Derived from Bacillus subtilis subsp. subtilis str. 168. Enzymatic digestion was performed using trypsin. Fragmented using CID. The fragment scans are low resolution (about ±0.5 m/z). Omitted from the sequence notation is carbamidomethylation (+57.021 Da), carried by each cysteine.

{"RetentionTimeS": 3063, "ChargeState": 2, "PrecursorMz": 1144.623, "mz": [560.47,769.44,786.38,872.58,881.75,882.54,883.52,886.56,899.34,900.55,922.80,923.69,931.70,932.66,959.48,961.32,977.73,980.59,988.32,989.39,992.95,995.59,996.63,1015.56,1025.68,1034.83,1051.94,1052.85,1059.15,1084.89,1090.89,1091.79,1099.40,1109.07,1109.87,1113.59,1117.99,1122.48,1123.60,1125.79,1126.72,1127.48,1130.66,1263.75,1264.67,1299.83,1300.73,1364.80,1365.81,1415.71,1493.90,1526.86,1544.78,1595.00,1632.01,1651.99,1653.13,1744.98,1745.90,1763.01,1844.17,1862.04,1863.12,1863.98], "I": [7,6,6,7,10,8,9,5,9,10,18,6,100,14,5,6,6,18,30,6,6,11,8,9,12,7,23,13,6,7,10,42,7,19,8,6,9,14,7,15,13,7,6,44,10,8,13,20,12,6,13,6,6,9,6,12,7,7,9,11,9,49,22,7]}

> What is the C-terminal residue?
Lysine, i.e. K.

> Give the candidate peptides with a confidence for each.
VTIIPIGTETPSVSAYVADVQK
Estimated confidence: very high, 99%

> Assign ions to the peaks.
560.47 (y5); 922.80 (y18-H2O++); 931.70 (y18++); 980.59 (y9); 988.32 (y19++); 1025.68 (b10); 1263.75 (y12); 1264.67 (y12 13C); 1364.80 (y13); 1365.81 (y13 13C); 1493.90 (y14); 1595.00 (y15); 1651.99 (y16); 1653.13 (y16 13C); 1862.04 (y18); 1863.12 (y18 13C)

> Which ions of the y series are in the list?
y5, y9, y12, y13, y14, y15, y16, y18 and y19.

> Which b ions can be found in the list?
b10.